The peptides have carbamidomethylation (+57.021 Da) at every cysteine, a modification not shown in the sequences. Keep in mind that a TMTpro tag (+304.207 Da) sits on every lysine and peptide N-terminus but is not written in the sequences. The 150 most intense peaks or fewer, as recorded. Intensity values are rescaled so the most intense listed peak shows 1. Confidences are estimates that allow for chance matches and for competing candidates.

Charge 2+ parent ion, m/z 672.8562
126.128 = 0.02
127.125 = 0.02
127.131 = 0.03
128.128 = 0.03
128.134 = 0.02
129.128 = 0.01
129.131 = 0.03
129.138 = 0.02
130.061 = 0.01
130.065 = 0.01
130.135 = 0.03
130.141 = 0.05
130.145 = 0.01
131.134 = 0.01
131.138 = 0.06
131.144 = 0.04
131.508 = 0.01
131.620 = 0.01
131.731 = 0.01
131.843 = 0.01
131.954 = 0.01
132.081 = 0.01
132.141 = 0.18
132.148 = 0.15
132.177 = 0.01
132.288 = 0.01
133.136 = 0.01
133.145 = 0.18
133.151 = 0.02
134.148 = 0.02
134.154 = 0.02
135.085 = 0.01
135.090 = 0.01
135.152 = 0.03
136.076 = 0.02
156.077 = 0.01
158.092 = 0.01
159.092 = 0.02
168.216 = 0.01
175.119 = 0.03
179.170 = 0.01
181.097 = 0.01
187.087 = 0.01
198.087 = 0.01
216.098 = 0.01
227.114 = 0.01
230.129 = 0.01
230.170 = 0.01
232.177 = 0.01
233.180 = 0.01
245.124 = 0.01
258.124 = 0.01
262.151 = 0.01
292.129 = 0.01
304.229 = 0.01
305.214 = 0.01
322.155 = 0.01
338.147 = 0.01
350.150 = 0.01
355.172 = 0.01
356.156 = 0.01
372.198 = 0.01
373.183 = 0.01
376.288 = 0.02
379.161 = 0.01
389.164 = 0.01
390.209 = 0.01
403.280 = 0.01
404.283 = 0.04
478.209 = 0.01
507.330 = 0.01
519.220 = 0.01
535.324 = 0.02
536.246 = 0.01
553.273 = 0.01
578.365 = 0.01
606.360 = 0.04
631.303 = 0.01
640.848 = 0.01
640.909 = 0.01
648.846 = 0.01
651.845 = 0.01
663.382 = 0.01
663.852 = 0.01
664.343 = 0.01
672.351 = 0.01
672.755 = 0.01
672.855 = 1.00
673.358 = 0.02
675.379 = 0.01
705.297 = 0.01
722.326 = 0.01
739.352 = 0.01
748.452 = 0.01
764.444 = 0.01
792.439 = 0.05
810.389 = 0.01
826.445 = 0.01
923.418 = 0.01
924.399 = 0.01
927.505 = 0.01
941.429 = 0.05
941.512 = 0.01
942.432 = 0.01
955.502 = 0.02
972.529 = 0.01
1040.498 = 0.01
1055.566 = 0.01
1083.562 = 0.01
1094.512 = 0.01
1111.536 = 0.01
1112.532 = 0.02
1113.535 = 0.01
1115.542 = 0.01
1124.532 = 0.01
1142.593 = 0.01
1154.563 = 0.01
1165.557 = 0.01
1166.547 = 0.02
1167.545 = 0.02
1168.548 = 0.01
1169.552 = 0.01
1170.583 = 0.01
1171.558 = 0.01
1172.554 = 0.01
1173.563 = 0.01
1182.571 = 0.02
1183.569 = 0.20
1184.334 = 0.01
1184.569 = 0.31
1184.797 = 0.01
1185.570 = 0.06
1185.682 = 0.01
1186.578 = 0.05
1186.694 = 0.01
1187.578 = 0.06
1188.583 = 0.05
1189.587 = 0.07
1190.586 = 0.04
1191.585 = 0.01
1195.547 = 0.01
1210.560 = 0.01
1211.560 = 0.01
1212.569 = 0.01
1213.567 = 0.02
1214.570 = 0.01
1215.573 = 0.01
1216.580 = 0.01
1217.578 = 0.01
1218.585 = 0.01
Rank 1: VMAWYQSR
Assignment confidence: very strong, 99%
Modifications: only the fixed ones
Elemental formula: C55[13C]7H94N14[15N]2O15S
Calculated mass: 1343.6981 Da
Precursor mass error: -0.2 ppm
Explained intensity: 67%
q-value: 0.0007
Source protein: Neuroblastoma amplified sequence (Nbas, E9Q411)
Observed mass: 1343.698 Da
Order taken from the database: none
What each peak is: reporter ion 126.13 | reporter ion 127.13 | reporter ion 127.13 | reporter ion 128.13 | reporter ion 128.13 | reporter ion 129.13 | reporter ion 129.13 | reporter ion 129.14 | reporter ion 130.14 | reporter ion 130.14 | reporter ion 130.15 | reporter ion 131.13 | reporter ion 131.14 | reporter ion 131.14 | reporter ion 132.14 | reporter ion 132.15 | reporter ion 133.15 | reporter ion 133.15 | reporter ion 134.15 | reporter ion 134.15 | reporter ion 135.15 | Imm-Y 136.08 | y1-NH3+ 158.09 | Imm-W 159.09 | y1+ 175.12 | y2-NH3+ 245.12 | y2+ 262.15 | whole tag 305.21 | y3-H2O+ 372.20 | y3-NH3+ 373.18 | a1+ 376.29 | int YQS 379.16 | int MAW 389.16 | y3+ 390.21 | b1+ 404.28 | int WYQ 478.21 | a2+ 507.33 | b2+ 535.32 | y4-NH3+ 536.25 | y4+ 553.27 | a3+ 578.37 | b3+ 606.36 | parent-H2O++ 663.85 | parent-NH3++ 664.34 | parent++ 672.86 | parent++ isotope 673.36 | y5-NH3+ 722.33 | y5+ 739.35 | a4+ 764.44 | b4+ 792.44 | y6+ 810.39 | y7-H2O+ 923.42 | y7-NH3+ 924.40 | a5+ 927.51 | y7+ 941.43 | y7+ isotope 942.43 | b5+ 955.50 | a6+ 1055.57 | b6+ 1083.56 | a7+ 1142.59 | b7+ 1170.58

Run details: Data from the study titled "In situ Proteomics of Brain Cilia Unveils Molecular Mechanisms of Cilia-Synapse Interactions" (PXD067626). Taxonomy: Mus musculus. Experimental condition: extract: streptavidin-enriched biotinylated proteins; fraction: fraction 11. The enzyme used for digestion was trypsin. Spectra were acquired by HCD fragmentation.